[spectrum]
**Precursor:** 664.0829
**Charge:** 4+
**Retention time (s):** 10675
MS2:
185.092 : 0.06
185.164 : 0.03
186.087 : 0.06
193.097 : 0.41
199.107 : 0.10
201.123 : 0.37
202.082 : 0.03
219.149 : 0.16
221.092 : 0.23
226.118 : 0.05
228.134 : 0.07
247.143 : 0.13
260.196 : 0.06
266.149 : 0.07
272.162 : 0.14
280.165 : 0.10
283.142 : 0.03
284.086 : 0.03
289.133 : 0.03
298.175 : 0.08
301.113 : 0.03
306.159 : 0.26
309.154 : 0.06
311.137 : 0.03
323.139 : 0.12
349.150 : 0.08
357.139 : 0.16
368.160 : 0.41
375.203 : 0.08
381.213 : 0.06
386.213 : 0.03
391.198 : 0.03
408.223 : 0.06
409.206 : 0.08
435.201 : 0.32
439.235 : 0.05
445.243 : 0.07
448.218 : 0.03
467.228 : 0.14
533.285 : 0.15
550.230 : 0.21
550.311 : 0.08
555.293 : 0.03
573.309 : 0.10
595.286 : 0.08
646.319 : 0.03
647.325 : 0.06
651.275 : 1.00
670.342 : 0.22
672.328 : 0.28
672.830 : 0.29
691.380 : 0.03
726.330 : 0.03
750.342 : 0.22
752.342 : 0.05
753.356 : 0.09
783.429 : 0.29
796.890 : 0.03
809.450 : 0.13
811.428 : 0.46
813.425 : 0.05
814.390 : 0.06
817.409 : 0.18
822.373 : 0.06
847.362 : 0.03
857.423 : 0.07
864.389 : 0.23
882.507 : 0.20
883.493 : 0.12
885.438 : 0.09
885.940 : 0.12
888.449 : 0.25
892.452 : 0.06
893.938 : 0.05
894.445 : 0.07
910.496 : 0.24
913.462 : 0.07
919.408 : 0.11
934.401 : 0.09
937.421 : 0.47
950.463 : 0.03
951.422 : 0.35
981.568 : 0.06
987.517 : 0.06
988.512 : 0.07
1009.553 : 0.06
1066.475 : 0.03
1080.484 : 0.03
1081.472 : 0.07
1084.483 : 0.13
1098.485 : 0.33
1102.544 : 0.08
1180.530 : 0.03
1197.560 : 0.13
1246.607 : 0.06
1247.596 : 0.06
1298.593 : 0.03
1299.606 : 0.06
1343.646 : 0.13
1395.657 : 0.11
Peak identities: {"386.213": "y3", "533.285": "y4", "670.342": "y5", "817.409": "y6", "409.206": "y6++", "888.449": "y7", "987.517": "y8", "1102.544": "y9", "595.286": "y10++", "1246.607": "y11", "1343.646": "y12", "672.328": "y12++", "822.373": "y15++", "550.311": "b4", "811.428": "b6", "910.496": "b7", "1009.553": "b8", "647.325": "b5-NH3", "783.429": "a6", "981.568": "a8", "301.113": "int(GQD)", "357.139": "int(DPGS)", "672.830": "y12++ M+1", "988.512": "y8 M+1"}
Interpretation: RFFVNFVVGQDPGSDVAFHFNPR via the M+1 peak
ID confidence: 90%
Molecular formula: C124H174N34O32
Matched intensity: 27%
Bonds covered: 14 of 22
Taxon: Homo sapiens
Precursor neutral mass: 2652.302 Da (M+1 peak)
Stretches of unproven order: R1-V4, N5-F6, G9-D11, N21-R23

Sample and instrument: Biological source: Homo sapiens. Conditions of this sample: material: colon mucosa biopsy; clinical group: rheumatoid arthritis, gastrointestinal healthy; method: label-free LC-MS/MS, Q Exactive Plus, positive DDA. Protease used: trypsin. Note that fragmentation was by HCD.